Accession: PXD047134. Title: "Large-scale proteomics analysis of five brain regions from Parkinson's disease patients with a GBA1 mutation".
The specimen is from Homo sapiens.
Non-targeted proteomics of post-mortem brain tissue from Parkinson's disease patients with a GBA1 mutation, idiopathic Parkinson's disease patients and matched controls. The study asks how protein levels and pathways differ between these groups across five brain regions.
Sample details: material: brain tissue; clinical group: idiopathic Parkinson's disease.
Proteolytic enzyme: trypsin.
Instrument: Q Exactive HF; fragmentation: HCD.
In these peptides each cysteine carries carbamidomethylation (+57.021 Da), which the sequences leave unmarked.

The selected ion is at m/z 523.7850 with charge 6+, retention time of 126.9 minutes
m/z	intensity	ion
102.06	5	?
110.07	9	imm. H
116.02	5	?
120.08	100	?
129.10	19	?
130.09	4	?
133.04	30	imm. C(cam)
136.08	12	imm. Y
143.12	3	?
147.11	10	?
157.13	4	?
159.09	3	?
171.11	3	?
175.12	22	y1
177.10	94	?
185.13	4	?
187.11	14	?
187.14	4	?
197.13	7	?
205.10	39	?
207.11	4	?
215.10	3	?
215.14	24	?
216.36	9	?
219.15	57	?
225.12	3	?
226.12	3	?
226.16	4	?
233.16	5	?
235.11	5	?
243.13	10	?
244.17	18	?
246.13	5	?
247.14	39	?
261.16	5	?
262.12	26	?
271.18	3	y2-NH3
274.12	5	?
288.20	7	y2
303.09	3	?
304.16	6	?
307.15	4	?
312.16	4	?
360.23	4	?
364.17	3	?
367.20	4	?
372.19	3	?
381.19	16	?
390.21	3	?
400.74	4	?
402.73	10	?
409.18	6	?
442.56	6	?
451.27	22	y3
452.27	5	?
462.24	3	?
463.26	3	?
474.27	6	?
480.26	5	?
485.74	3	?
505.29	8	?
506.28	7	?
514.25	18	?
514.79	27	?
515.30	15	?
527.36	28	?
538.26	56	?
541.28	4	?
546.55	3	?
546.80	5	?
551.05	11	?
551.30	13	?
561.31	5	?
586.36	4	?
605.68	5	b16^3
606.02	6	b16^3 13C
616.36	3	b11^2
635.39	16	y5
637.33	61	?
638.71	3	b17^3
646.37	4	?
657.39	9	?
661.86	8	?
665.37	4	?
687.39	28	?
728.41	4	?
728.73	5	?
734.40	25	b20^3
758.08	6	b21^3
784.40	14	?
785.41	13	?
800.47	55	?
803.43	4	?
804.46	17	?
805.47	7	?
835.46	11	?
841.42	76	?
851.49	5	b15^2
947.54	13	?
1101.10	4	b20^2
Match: SNKPIHTIILNPHVHLVGDDAACIAYIR
Confidence: strong
Modified residues: only the fixed ones | Monoisotopic mass: 3136.6604 Da | Mass error: +1.9 ppm | Explained intensity: 13% | Bonds covered: 10 of 27 | Protein's organism: Homo sapiens | Order not fixed by the main ion series: S1-N11, P12-H15, G18-D20, A22-C23, I24-A25
Another precursor seems to contribute: GFGFVSFER (2+), giving 205.10: b2; 262.12: b3; 304.16: y2; 538.26: y4; 637.33: y5; 784.40: y6; 841.42: y7